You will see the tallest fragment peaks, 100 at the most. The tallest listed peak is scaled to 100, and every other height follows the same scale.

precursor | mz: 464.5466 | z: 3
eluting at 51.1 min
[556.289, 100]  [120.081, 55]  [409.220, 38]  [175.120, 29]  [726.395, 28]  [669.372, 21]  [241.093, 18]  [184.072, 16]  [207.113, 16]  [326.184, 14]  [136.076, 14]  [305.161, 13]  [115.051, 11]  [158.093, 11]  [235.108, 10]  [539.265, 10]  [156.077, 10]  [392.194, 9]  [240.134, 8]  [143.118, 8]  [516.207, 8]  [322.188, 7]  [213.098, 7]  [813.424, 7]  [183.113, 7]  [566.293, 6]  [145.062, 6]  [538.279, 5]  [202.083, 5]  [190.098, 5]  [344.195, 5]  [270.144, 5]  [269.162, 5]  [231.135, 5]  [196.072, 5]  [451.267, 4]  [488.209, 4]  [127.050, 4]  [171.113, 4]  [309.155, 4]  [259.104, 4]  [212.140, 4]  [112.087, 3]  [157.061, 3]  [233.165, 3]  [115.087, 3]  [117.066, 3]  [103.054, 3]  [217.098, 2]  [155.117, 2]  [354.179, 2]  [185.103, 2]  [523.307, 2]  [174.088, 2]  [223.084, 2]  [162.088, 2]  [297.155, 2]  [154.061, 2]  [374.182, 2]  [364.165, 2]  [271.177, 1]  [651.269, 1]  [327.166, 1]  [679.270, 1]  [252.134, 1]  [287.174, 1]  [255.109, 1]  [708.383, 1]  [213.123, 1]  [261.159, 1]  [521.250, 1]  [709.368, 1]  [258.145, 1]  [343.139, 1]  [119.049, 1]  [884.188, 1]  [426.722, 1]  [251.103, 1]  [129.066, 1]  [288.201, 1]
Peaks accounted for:
m/z 175.120: y(1) +R
m/z 288.201: y(2) +L
m/z 451.267: y(3) +Y
m/z 566.293: y(4) +D
m/z 516.207: b(4)
m/z 679.270: b(5) +Y
m/z 158.093: y(1)-NH3
m/z 271.177: y(2)-NH3
m/z 255.109: b(2)-NH3
m/z 488.209: a(4)
m/z 112.087: immonium R-NH3
m/z 120.081: immonium F
m/z 136.076: immonium Y
Best match: DRDEYFDYLR (confident)
Cleavages seen: 6 of 9; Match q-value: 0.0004; Source protein: Phospholipid-binding domain protein (FUT82_12620, A0A0B7GWB4); Location: 66-75; Stretches of unproven order: D1-E4
Looks chimeric with: GGSGLFSFR (2+, m/z 464.24): b(2) 115.051, b(3) 202.083, b(4) 259.104, y(2) 322.188, y(3) 409.220, y(4) 556.289, y(5) 669.372, y(6) 726.395, y(7) 813.424

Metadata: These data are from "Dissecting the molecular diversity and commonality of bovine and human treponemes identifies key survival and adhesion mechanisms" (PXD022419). Conditions of this sample: material: cell pellet. The digesting enzyme was trypsin. What were the spectra measured on? Q Exactive.